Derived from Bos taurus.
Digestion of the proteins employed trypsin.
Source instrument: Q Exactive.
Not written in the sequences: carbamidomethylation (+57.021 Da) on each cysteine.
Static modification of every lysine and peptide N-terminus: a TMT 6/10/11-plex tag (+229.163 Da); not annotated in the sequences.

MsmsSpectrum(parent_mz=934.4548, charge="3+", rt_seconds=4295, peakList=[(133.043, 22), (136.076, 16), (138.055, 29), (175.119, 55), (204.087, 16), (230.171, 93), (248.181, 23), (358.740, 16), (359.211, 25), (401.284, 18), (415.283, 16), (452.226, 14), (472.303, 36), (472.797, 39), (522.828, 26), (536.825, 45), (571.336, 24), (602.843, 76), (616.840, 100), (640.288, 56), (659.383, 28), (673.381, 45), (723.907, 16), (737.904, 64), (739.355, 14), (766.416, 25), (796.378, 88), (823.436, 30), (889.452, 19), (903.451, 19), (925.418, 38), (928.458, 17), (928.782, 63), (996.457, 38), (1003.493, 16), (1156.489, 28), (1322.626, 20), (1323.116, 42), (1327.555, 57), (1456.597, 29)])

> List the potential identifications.
1. EKLNECLEGNCAEGVGMNYR - near certain, 99%

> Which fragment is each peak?
immonium C(cam) at 133.043, immonium Y at 136.076, y1 at 175.119, tag ion at 230.171, b2^2 at 358.740, b1 at 359.211, b3^2 at 415.283, y3 at 452.226, b4^2 at 472.303, b5^2 at 536.825, b6^2 at 616.840, y5 at 640.288, b7^2 at 673.381, b8^2 at 737.904, y6 at 739.355, b9^2 at 766.416, y7 at 796.378, b10^2 at 823.436, b11^2 at 903.451, y8 at 925.418, prec-H2O^3 at 928.458, prec-NH3^3 at 928.782, y9 at 996.457, b13^2 at 1003.493, y10 at 1156.489, y12 at 1327.555, y13 at 1456.597

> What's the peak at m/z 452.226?
At m/z 452.226: y3, corresponding to the last 3 residues (NYR), charge 1+.

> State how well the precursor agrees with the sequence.
The calculated m/z equals 934.4522; accordingly, the error equals +2.8 ppm.

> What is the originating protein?
Prothrombin (F2, P00735), residues 99 to 118.